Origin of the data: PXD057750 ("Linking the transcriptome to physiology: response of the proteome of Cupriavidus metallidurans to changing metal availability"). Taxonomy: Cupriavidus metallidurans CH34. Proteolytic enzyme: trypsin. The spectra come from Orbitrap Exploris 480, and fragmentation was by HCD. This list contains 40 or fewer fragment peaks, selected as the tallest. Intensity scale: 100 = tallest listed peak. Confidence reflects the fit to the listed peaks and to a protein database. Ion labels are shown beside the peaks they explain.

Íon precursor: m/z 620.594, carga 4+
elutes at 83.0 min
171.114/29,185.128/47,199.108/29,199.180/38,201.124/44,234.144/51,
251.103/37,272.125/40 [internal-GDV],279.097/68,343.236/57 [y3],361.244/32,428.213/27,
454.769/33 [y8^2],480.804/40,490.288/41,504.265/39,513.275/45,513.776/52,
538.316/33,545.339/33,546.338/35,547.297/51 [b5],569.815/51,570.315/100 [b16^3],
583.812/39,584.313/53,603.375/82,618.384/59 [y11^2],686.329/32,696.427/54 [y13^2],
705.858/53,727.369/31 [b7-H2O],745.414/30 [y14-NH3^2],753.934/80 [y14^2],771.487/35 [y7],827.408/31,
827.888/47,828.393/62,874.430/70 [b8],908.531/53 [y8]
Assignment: FKGDVPTEVDGVLTLHGVSK(+57.02)PVK
How sure: 35%